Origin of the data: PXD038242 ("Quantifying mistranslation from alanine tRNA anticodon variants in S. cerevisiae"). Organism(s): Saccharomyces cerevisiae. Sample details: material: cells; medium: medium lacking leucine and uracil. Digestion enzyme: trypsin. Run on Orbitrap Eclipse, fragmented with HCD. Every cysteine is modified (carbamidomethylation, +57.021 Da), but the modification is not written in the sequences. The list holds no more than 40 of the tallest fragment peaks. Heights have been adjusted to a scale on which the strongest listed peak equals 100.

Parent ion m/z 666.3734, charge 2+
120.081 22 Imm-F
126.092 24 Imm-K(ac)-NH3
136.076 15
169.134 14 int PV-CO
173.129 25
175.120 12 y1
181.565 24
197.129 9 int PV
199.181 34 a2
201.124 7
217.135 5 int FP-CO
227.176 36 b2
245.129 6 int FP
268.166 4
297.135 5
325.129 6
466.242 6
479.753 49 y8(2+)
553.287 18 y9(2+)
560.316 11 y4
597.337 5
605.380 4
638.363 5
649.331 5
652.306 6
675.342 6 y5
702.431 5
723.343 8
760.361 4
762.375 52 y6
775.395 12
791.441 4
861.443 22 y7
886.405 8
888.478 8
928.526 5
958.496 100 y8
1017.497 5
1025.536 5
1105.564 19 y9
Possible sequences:
#1 LLFPVSDK[Acetyl]NTR (0.99)
Mods: acetylation on K8
Calculated mass: 1330.7245 Da
Bonds covered: 7 of 10
Source protein: Putative protease AXL1 (AXL1, P40851)
Order not shown by the fragments: K8-T10